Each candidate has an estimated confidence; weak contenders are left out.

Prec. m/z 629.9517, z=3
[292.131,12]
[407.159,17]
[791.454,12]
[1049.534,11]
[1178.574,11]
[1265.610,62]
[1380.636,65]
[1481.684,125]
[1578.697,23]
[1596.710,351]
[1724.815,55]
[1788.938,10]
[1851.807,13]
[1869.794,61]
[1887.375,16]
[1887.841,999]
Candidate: M(+31.99)KDTDSEEEIREAFR
Confidence: leaning, 75%
Interpreted peaks: 1887.841 precursor, 1596.710 y13, 1481.684 y12, 1380.636 y11, 1265.610 y10, 1724.815 y14, 1578.697 y13-H2O, 407.159 b3, 791.454 y6, 292.131 b2, 1049.534 y8, 1178.574 y9

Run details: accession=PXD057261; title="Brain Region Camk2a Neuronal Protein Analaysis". Source species: Mus musculus. Sample conditions: extract: BONCAT-labelled protein enrichment (DBCO beads). Proteolytic enzyme: trypsin. The instrument used was timsTOF Pro.